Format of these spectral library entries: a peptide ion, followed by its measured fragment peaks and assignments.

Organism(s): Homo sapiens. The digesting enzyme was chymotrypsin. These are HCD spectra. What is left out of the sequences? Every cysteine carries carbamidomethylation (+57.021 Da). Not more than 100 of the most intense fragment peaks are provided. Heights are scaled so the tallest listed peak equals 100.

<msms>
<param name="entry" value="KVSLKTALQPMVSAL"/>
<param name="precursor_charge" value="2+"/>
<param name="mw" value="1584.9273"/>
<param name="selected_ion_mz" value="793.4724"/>
<masses>969.6111 617.3345 648.8910 599.3568 229.1011 1317.6215 328.1700 863.4281 841.5526 961.9916 561.3574 1296.7733 1033.5338 692.4070 683.4020 1197.7046 159.0768 233.1502 533.8365 727.9254 201.1061 634.8934 233.1654 493.2787 326.1721 606.3629 203.1395 399.2615 415.2025 290.1719 718.9203 556.3834 169.0976 240.1349 1074.8806 1189.6233 268.1663 178.3144 397.1916 132.1023 428.2881 1039.3627 136.0761 486.2397 952.5887 953.4847 389.2407 585.3604 742.4476 728.4700 468.2292 1358.7738 228.1713 590.3516 640.3835 1430.7061 952.9868 485.3100 727.3820 242.1505 1069.6096 639.8855 231.1709 745.3926 251.1509 182.0815 369.1603 593.3747 1109.6703 215.1395 230.1141 1056.6405 573.3259 1068.6797 578.3663 1011.5314 187.1082 951.6011 156.0772 171.1133 558.8387 637.3814 542.3313 153.1027 411.2071 475.2679 981.4768 869.4935 713.9279 439.2022 504.3177 300.1748 199.1446 261.1604 1132.6008 414.2363 166.0867 784.4714 201.1238 283.1295</masses>
<heights>100 44 32 31 30 30 27 27 21 20 20 17 17 17 16 15 15 14 13 13 13 12 12 11 11 11 11 10 10 10 10 9 9 9 9 9 9 8 8 8 8 8 8 8 8 8 7 7 7 7 6 6 6 6 6 6 6 6 6 6 6 5 5 5 5 5 5 5 5 5 5 5 5 5 5 5 5 4 4 4 4 4 4 4 4 4 4 4 4 4 4 4 4 4 4 4 4 3 3 3</heights>
<label>"b9" "y6" "b12^2" "b11^2" "int(PM)" "" "int(PMV)" "" "b8" "" "" "b12" "" "b13^2" "b13-H2O^2" "b11" "int(SA)" "" "b10^2" "b14^2" "int(PM-CO)" "" "" "" "" "" "y2" "" "int(PMVS)" "y3" "b14-H2O^2" "b5" "int(VS-H2O)" "" "" "" "" "" "" "y1" "b4" "" "" "int(PMVSA)" "b9-NH3" "" "y4" "" "" "b7" "" "y13" "b2" "b11-H2O^2" "b12-NH3^2" "" "" "b9^2" "y7-H2O" "int(LQ)" "" "b12-H2O^2" "" "y7" "" "" "" "" "" "" "" "" "" "" "" "" "int(VS)" "b9-H2O" "" "" "" "" "" "" "" "" "" "" "" "" "" "" "" "" "" "int(TALQ)" "" "precursor-H2O^2" "int(SL)" ""</label>
</msms>
Confidence: very high